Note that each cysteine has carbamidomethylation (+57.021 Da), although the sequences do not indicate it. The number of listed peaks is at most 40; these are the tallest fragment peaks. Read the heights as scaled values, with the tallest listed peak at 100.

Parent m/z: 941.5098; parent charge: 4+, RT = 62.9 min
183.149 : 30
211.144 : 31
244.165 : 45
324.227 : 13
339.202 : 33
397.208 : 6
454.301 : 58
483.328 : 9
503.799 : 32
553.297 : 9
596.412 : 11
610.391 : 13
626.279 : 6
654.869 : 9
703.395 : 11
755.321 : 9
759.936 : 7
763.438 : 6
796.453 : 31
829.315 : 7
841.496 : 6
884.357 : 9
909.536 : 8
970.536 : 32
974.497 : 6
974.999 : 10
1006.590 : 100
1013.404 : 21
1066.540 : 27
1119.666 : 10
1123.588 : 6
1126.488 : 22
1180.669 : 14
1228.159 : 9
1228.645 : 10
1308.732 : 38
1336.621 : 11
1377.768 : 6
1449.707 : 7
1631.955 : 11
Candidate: KQLIINMEPLQPLLPSPSEQEEELPLGEGVPLPK (prob. 99%)
Modified residues: none
Molecular formula: C170H280N40O53S
Theoretical neutral mass: 3762.0165 Da
Error: -1.7 ppm
Intensity explained: 86%
Bonds covered: 18 of 33
Taxon: Homo sapiens
Order not fixed by the main ion series: K1-I4, N6-M7, P9-L10, P15-S16, P17-E21, G27-E28, G29-V30, P31-L32, P33-K34
Explained peaks: {"183.15": "int(PL-CO)", "211.14": "int(PL)", "244.17": "y2", "324.23": "int(PLL)", "339.20": "int(PLQ)", "397.21": "int(PLGE)", "454.30": "y4", "483.33": "b4", "503.80": "y10^2+", "553.30": "int(PLGEGV)", "596.41": "b5", "610.39": "y6", "626.28": "int(PSPSEQ)", "654.87": "b11^2+", "703.40": "b12^2+", "759.94": "b13^2+", "796.45": "y8", "841.50": "b7", "909.54": "y9", "970.54": "b8", "974.50": "y18^2+", "975.00": "y18^2+ 13C", "1006.59": "y10", "1066.54": "y20^2+", "1119.67": "y11", "1180.67": "b10", "1228.16": "y23^2+", "1308.73": "b11", "1377.77": "y13", "1631.96": "b14"}

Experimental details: Sample origin: Homo sapiens. How were the ions fragmented? By HCD.